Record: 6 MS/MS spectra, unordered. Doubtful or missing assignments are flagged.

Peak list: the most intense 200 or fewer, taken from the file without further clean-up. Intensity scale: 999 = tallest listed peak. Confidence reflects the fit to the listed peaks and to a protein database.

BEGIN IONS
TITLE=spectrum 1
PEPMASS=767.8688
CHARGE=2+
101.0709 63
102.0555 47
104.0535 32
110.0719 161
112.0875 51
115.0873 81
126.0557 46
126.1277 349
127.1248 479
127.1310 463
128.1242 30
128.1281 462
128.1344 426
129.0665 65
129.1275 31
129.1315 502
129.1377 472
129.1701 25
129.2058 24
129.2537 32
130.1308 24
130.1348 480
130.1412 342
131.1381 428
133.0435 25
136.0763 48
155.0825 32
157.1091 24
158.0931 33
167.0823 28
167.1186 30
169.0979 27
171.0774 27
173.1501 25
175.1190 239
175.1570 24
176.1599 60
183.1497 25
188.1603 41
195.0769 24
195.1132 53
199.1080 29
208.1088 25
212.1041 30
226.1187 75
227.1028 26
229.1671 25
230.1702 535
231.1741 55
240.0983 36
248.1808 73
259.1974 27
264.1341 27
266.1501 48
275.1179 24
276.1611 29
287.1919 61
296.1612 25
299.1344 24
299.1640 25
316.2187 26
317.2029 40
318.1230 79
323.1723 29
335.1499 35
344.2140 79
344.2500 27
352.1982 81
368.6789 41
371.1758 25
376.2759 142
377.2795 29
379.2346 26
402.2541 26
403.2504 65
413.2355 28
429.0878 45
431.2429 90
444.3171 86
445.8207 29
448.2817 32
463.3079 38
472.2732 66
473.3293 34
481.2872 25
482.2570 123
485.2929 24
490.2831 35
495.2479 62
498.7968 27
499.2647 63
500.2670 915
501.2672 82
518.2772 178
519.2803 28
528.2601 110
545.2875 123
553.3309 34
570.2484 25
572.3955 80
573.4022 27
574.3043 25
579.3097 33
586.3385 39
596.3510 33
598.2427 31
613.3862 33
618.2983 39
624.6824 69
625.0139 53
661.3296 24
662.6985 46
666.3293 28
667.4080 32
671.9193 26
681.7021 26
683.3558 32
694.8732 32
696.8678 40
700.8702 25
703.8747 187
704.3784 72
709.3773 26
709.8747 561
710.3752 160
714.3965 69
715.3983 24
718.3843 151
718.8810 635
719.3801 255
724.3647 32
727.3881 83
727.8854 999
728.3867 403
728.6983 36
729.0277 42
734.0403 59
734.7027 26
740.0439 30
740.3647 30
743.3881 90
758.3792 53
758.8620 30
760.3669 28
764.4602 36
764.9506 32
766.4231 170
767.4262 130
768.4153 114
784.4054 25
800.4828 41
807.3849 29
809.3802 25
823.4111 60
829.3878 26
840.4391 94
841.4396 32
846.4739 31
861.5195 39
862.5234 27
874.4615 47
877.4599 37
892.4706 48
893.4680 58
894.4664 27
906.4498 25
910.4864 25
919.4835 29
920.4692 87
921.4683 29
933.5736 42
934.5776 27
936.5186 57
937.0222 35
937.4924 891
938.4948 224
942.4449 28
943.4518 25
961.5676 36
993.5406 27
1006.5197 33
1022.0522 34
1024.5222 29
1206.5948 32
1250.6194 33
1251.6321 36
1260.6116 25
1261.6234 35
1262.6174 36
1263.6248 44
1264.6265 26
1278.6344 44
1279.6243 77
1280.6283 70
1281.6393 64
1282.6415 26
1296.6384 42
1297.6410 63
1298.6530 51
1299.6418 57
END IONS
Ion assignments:
112.0875 → imm(R-NH3)
126.1277 → reporter
127.1248 → reporter
127.1310 → reporter
128.1242 → reporter
128.1281 → reporter
128.1344 → reporter
129.1275 → reporter
129.1315 → reporter
129.1377 → reporter
130.1308 → reporter
130.1348 → reporter
130.1412 → reporter
131.1381 → reporter
133.0435 → imm(C(cam))
157.1091 → y1-H2O
158.0931 → y1-NH3
175.1190 → y1
230.1702 → intact tag
231.1741 → intact tag isotope
259.1974 → a1
287.1919 → b1
296.1612 → int. PPT
316.2187 → a2
318.1230 → y2-NH3
335.1499 → y2
344.2140 → b2
371.1758 → int. PIC[Carbamidomethyl]
403.2504 → a3
413.2355 → b3-H2O
431.2429 → b3
500.2670 → b4-H3PO4
501.2672 → b4-H3PO4 isotope
528.2601 → y4-NH3
545.2875 → y4
570.2484 → a4
598.2427 → b4
666.3293 → int. PPTPIC[Carbamidomethyl]
718.8810 → prec-H3PO4++
719.3801 → prec-H3PO4++ isotope
743.3881 → y6
758.8620 → prec-H2O++
823.4111 → y7-NH3
840.4391 → y7
841.4396 → y7 isotope
892.4706 → b8-H3PO4
919.4835 → y8-H2O
920.4692 → y8-NH3
921.4683 → y8-NH3 isotope
937.4924 → y8
938.4948 → y8 isotope
1006.5197 → y9-H3PO4
Call: [TMT6plex]-GGSS[Phospho]PPPTPIC[Carbamidomethyl]R
Confidence in the match: firm, 99%
PTMs: a TMT 6/10/11-plex tag on the N-terminus, phosphorylation on S4 and carbamidomethylation on C11; Elemental formula: C59[13C]4H105N17[15N]O22PS; Bond coverage: 9 of 11; Residues whose order the peaks leave open: P7-T8, P9-I10

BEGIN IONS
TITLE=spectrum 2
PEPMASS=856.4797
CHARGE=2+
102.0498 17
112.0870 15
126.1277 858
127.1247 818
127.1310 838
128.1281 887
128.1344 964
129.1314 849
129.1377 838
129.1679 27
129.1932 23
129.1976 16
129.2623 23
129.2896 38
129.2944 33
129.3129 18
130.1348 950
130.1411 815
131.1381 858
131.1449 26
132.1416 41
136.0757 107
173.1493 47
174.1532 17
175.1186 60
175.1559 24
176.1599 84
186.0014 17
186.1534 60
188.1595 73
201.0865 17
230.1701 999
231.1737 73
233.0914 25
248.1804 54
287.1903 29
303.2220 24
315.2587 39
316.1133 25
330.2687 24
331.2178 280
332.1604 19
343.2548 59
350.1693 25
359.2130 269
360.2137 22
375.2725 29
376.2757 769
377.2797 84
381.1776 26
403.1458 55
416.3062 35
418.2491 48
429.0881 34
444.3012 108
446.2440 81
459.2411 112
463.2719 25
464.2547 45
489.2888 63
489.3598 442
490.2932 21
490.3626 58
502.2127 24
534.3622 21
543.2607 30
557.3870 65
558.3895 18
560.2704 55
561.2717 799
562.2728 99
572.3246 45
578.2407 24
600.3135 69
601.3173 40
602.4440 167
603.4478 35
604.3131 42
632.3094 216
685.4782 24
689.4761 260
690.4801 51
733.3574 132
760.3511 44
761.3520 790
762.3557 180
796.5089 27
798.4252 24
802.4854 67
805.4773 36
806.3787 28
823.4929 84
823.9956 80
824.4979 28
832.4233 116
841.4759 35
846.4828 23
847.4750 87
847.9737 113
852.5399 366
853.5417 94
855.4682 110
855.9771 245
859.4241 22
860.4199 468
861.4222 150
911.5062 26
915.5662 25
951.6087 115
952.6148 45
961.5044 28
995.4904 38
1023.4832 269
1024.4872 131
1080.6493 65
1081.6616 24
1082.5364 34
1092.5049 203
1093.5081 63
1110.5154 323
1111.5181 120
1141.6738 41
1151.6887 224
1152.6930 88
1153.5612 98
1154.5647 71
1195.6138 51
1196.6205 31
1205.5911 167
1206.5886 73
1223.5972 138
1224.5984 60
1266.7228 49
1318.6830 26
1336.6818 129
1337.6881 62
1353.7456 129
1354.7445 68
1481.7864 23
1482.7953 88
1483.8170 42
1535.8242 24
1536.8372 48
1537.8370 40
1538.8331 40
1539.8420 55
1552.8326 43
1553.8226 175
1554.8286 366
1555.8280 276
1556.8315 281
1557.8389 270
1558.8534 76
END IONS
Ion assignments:
126.1277 → reporter
127.1247 → reporter
127.1310 → reporter
128.1281 → reporter
128.1344 → reporter
129.1314 → reporter
129.1377 → reporter
130.1348 → reporter
130.1411 → reporter
131.1381 → reporter
131.1449 → reporter
132.1416 → reporter isotope
136.0757 → imm(Y)
201.0865 → int. AE
230.1701 → intact tag
231.1737 → intact tag isotope
316.1133 → int. DAE
331.2178 → a1
332.1604 → int. VYS-H2O
350.1693 → int. VYS
359.2130 → b1
360.2137 → b1 isotope
376.2757 → y1
377.2797 → y1 isotope
403.1458 → int. SDAE
418.2491 → a2
446.2440 → b2
489.3598 → y2
490.3626 → y2 isotope
543.2607 → b3-H2O
561.2717 → b3
562.2728 → b3 isotope
602.4440 → y3
603.4478 → y3 isotope
604.3131 → a4
632.3094 → b4
689.4761 → y4
690.4801 → y4 isotope
733.3574 → a5
761.3520 → b5
762.3557 → b5 isotope
832.4233 → a6
847.4750 → prec-H2O++
847.9737 → prec-NH3++
852.5399 → y5
853.5417 → y5 isotope
860.4199 → b6
861.4222 → b6 isotope
951.6087 → y6
952.6148 → y6 isotope
995.4904 → a7
1023.4832 → b7
1024.4872 → b7 isotope
1080.6493 → y7
1081.6616 → y7 isotope
1092.5049 → b8-H2O
1093.5081 → b8-H2O isotope
1110.5154 → b8
1111.5181 → b8 isotope
1151.6887 → y8
1152.6930 → y8 isotope
1205.5911 → b9-H2O
1206.5886 → b9-H2O isotope
1223.5972 → b9
1224.5984 → b9 isotope
1266.7228 → y9
1318.6830 → b10-H2O
1336.6818 → b10
1337.6881 → b10 isotope
1353.7456 → y10
1354.7445 → y10 isotope
Call: [TMT6plex]-ESDAEVYSIIK[TMT6plex]
Confidence in the match: firm, 99%
PTMs: a TMT 6/10/11-plex tag on the N-terminus and a TMT 6/10/11-plex tag on K11; Elemental formula: C71[13C]8H128N14[15N]2O25; Bond coverage: 10 of 10; Residues whose order the peaks leave open: none

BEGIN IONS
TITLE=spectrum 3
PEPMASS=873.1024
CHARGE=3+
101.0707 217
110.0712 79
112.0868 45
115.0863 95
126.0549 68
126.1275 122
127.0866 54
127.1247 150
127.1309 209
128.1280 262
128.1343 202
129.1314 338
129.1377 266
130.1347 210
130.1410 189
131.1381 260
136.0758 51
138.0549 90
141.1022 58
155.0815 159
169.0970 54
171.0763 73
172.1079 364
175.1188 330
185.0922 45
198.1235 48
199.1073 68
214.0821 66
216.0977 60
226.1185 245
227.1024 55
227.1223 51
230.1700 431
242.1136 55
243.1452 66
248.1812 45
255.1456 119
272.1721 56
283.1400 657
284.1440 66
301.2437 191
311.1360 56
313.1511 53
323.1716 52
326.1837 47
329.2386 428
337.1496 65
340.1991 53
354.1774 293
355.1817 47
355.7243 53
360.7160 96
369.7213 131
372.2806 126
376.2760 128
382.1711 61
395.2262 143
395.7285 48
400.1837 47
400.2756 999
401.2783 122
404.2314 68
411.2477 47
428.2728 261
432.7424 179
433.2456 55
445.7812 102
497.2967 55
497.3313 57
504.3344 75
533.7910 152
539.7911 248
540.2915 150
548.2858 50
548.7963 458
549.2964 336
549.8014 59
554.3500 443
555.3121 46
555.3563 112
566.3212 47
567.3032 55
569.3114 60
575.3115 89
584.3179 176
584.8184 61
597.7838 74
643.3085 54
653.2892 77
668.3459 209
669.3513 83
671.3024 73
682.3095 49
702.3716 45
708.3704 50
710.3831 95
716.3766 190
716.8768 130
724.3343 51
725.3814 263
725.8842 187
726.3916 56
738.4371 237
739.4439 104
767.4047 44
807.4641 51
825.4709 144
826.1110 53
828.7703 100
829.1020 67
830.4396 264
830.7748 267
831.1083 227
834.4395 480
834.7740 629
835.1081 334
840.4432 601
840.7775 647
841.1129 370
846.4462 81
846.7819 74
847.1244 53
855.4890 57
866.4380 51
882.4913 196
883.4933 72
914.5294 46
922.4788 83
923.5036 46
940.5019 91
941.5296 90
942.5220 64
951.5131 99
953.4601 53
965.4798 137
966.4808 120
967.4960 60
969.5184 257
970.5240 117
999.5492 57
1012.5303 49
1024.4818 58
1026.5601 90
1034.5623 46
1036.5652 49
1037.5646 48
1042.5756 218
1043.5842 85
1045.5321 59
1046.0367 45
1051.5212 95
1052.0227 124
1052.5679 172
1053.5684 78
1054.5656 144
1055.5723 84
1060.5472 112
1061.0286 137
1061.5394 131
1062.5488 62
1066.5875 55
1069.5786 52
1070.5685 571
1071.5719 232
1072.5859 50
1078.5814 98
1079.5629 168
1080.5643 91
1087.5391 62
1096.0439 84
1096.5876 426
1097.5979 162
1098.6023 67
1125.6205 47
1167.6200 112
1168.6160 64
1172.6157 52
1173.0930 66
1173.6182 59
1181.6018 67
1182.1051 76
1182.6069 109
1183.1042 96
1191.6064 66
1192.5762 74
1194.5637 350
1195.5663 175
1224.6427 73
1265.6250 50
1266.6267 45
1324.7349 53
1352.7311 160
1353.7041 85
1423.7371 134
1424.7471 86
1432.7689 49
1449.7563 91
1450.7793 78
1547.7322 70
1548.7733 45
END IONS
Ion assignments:
101.0707 → imm(Q)
112.0868 → imm(R-NH3)
126.1275 → reporter
127.0866 → int. PG-CO
127.1247 → reporter
127.1309 → reporter
128.1280 → reporter
128.1343 → reporter
129.1314 → reporter
129.1377 → reporter
130.1347 → reporter
130.1410 → reporter
131.1381 → reporter
141.1022 → int. AP-CO
155.0815 → int. PG
169.0970 → int. AP
175.1188 → y1
185.0922 → int. PS
199.1073 → int. TP
226.1185 → int. APG
227.1223 → int. APG isotope
230.1700 → intact tag
242.1136 → int. GPS
283.1400 → int. PGQ
284.1440 → int. PGQ isotope
301.2437 → a1
313.1511 → int. APGS
323.1716 → int. APGP
329.2386 → b1
354.1774 → int. PGQA
355.1817 → int. PGQA isotope
372.2806 → a2
400.1837 → int. PGSSA
400.2756 → b2
401.2783 → b2 isotope
411.2477 → y3-NH3
428.2728 → y3
497.2967 → y4-H3PO4
497.3313 → b3
548.7963 → y11-H3PO4++
549.2964 → y11-H3PO4++ isotope
549.8014 → y11-H3PO4++ 2nd isotope
554.3500 → b4
555.3563 → b4 isotope
597.7838 → y11++
682.3095 → y5
725.3814 → y15-H3PO4++
725.8842 → y15-H3PO4++ isotope
726.3916 → y15-H3PO4++ 2nd isotope
738.4371 → b6
739.4439 → b6 isotope
807.4641 → b7-H2O
825.4709 → b7
840.4432 → prec-H3PO4+++
840.7775 → prec-H3PO4+++ isotope
841.1129 → prec-H3PO4+++ 2nd isotope
882.4913 → b8
883.4933 → b8 isotope
941.5296 → a9
951.5131 → b9-H2O
953.4601 → y8
969.5184 → b9
970.5240 → b9 isotope
1042.5756 → a10
1043.5842 → a10 isotope
1070.5685 → b10
1071.5719 → b10 isotope
1096.0439 → y24-H3PO4++
1096.5876 → y11-H3PO4
1097.5979 → y11-H3PO4 isotope
1098.6023 → y11-H3PO4 2nd isotope
1167.6200 → b11
1168.6160 → b11 isotope
1194.5637 → y11
1195.5663 → y11 isotope
1224.6427 → b12
1423.7371 → b14
1424.7471 → b14 isotope
1449.7563 → y15-H3PO4
1547.7322 → y15
Call: [TMT6plex]-VAPGPSSGSTPGQAPGSSALSS[Phospho]PRR
Confidence in the match: fair, 80%
Alternatives: [TMT6plex]-VAPGPSSGSTPGQAPGSSALS[Phospho]SPRR (speculative, 10%)
The doubt is over which residue is modified.

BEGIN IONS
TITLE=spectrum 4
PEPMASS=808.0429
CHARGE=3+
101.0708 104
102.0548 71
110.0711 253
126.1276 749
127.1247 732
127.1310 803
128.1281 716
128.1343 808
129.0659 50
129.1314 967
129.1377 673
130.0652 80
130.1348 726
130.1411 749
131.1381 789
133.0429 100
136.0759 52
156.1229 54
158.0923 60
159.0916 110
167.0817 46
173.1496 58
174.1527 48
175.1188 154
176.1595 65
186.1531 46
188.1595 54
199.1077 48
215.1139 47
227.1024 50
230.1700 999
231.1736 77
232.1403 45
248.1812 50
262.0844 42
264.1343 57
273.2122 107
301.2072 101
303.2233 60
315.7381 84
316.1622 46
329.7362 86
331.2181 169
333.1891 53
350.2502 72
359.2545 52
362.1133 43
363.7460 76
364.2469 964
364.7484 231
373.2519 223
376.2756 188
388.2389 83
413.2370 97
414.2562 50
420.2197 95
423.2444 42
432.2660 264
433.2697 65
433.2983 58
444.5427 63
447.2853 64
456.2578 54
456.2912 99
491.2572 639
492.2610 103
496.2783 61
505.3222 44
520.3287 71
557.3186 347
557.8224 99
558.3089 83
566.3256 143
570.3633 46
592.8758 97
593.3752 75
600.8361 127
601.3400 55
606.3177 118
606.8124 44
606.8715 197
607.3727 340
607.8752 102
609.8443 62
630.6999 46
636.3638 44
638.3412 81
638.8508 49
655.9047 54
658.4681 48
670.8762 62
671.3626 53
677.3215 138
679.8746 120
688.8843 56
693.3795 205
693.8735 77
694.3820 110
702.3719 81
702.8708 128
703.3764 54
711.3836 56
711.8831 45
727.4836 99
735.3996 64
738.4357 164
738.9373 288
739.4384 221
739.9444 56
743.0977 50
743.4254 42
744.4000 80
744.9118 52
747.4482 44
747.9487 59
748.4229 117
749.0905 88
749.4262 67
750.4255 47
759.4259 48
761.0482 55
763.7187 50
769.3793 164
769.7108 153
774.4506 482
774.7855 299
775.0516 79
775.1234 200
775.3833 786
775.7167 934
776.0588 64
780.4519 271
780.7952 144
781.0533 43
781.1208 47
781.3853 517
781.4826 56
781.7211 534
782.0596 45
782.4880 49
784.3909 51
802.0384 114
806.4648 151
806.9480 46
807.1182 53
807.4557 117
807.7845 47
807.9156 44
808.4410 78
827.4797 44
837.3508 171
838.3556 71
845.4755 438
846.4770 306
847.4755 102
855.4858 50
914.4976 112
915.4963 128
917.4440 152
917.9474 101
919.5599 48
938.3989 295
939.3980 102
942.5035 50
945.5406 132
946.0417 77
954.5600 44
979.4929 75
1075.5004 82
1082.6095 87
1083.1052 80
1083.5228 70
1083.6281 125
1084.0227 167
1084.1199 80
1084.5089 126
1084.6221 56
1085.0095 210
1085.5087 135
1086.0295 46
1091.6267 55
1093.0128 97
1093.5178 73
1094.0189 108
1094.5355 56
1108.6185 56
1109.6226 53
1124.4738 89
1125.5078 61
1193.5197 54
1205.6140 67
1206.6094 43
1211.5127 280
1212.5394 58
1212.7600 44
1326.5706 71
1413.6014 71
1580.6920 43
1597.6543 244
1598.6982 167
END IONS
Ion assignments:
126.1276 → reporter
127.1247 → reporter
127.1310 → reporter
128.1281 → reporter
128.1343 → reporter
129.1314 → reporter
129.1377 → reporter
130.1348 → reporter
130.1411 → reporter
131.1381 → reporter
133.0429 → imm(C(cam))
158.0923 → y1-NH3
159.0916 → imm(W)
175.1188 → y1
215.1139 → y2-NH3
230.1700 → intact tag
231.1736 → intact tag isotope
232.1403 → y2
273.2122 → a1
301.2072 → b1
316.1622 → y3-NH3
329.7362 → b2++
333.1891 → y3
364.2469 → b3-H3PO4++
364.7484 → b3-H3PO4++ isotope
413.2370 → b3++
420.2197 → y4
456.2912 → b5-H3PO4++
491.2572 → y5
492.2610 → y5 isotope
557.3186 → b7-H3PO4++
557.8224 → b7-H3PO4++ isotope
600.8361 → b8-H3PO4++
601.3400 → b8-H3PO4++ isotope
658.4681 → b2
677.3215 → y7
727.4836 → b3-H3PO4
744.4000 → b10-H3PO4++
775.3833 → prec-H3PO4+++
775.7167 → prec-H3PO4+++ isotope
802.0384 → prec-H2O+++
837.3508 → y8
838.3556 → y8 isotope
917.4440 → b13-H3PO4++
917.9474 → b13-H3PO4++ isotope
938.3989 → y9
939.3980 → y9 isotope
1124.4738 → y10
1211.5127 → y11
1597.6543 → y15
Call: [TMT6plex]-AK[TMT6plex]S[Phospho]PSSDSWTC[Carbamidomethyl]ADASTGR
Confidence in the match: firm, 99%
PTMs: a TMT 6/10/11-plex tag on the N-terminus, a TMT 6/10/11-plex tag on K2, phosphorylation on S3 and carbamidomethylation on C11; Elemental formula: C91[13C]8H159N26[15N]2O38PS; Bond coverage: 13 of 17; Protein: ADP-ribosylation factor GTPase-activating protein 1 (Arfgap1, Q62848); Residues whose order the peaks leave open: P4-D7, A12-D13

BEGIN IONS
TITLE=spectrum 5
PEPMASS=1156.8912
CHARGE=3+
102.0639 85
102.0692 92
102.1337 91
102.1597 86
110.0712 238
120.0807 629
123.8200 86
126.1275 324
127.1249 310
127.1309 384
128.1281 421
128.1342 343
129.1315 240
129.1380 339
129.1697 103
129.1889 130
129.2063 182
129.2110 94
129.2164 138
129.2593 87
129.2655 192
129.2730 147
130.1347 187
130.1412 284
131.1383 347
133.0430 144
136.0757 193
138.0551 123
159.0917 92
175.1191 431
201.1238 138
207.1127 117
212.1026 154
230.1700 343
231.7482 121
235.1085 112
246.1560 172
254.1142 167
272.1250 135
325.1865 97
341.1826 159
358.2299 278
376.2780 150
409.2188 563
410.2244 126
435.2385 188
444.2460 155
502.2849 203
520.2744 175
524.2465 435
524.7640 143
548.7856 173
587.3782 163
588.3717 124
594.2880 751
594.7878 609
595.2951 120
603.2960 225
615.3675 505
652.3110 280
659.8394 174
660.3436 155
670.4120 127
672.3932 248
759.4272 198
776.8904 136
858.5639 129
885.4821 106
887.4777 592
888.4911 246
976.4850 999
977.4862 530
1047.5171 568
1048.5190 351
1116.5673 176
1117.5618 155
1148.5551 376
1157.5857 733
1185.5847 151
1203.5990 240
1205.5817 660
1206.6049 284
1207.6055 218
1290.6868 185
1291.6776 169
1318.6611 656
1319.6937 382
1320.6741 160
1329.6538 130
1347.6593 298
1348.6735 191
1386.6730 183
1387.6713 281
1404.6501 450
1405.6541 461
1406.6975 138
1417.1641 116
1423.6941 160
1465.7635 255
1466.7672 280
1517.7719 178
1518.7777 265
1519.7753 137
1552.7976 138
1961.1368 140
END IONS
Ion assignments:
120.0807 → imm(F)
126.1275 → reporter
127.1249 → reporter
127.1309 → reporter
128.1281 → reporter
128.1342 → reporter
129.1315 → reporter
129.1380 → reporter
130.1347 → reporter
130.1412 → reporter
131.1383 → reporter
133.0430 → imm(C(cam))
136.0757 → imm(Y)
175.1191 → y1
201.1238 → int. TV
207.1127 → int. FS-CO
212.1026 → int. PN
230.1700 → intact tag
235.1085 → int. FS
246.1560 → y2
254.1142 → y4-NH3++
325.1865 → int. PNL
358.2299 → b1
409.2188 → y3
410.2244 → y3 isotope
502.2849 → b3
524.2465 → y4
615.3675 → b4
652.3110 → y5
672.3932 → b5
759.4272 → b6
887.4777 → b7
976.4850 → y8
977.4862 → y8 isotope
1047.5171 → b8
1048.5190 → b8 isotope
1148.5551 → b9
1205.5817 → b10
1318.6611 → b11
1404.6501 → y14-H3PO4
1405.6541 → y14-H3PO4 isotope
Call: [TMT6plex]-QSGLGSQC[Carbamidomethyl]TGLFSTTVLGGSSS[Phospho]APNLQDYAR
Confidence in the match: tentative, 40%
Alternatives: [TMT6plex]-QSGLGSQC[Carbamidomethyl]TGLFSTTVLGGSS[Phospho]SAPNLQDYAR (speculative, 30%); [TMT6plex]-QSGLGSQC[Carbamidomethyl]TGLFSTTVLGGS[Phospho]SSAPNLQDYAR (speculative, 25%)
The doubt is over which residue is modified.
Protein: Inositol hexakisphosphate and diphosphoinositol-pentakisphosphate kinase 1 (Ppip5k1, P0C644)

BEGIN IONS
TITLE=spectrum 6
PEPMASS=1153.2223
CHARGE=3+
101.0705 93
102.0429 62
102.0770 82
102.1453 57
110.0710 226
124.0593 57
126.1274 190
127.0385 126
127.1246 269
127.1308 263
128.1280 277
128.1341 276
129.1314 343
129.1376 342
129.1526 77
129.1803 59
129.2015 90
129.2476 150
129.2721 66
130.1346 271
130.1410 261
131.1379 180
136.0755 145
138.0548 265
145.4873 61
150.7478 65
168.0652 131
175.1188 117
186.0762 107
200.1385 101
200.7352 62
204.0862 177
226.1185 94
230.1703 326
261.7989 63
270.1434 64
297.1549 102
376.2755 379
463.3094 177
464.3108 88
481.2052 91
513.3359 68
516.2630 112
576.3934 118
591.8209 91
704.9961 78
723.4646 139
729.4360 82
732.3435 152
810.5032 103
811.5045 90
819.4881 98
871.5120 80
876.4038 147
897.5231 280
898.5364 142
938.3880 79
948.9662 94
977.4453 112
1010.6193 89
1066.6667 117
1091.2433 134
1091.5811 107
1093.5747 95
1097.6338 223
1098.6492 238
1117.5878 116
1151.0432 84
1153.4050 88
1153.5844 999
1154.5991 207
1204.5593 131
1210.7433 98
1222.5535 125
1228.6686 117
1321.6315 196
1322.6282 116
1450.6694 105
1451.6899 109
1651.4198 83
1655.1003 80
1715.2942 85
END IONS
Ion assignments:
126.1274 → reporter
127.1246 → reporter
127.1308 → reporter
128.1280 → reporter
128.1341 → reporter
129.1314 → reporter
129.1376 → reporter
130.1346 → reporter
130.1410 → reporter
131.1379 → reporter
230.1703 → intact tag
376.2755 → y1
463.3094 → y2
464.3108 → y2 isotope
516.2630 → b3
576.3934 → y3
723.4646 → y4
732.3435 → b5
810.5032 → y5
811.5045 → y5 isotope
876.4038 → b7
897.5231 → y6
977.4453 → b8
1010.6193 → y7
1097.6338 → y8
1204.5593 → b11-H2O
1210.7433 → y9
1222.5535 → b11
1321.6315 → b12
1322.6282 → b12 isotope
1450.6694 → b13
Call: [TMT6plex]-GNDTDSGTGSTVENSS[Phospho]SDLNLSISSFLSK[TMT6plex]
Confidence in the match: speculative, 30%
Alternatives: [TMT6plex]-GNDTDSGTGSTVENS[Phospho]SSDLNLSISSFLSK[TMT6plex] (speculative, 30%); [TMT6plex]-GNDTDSGTGSTVENSSS[Phospho]DLNLSISSFLSK[TMT6plex] (speculative, 30%)
The doubt is over which residue is modified.
Protein: STE20-like serine/threonine-protein kinase (Slk, O08815)

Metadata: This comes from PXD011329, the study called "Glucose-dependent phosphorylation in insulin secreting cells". The biological source of the sample is Rattus norvegicus. Proteins were proteolysed with trypsin. Tandem mass spectra were obtained on LTQ Orbitrap Elite.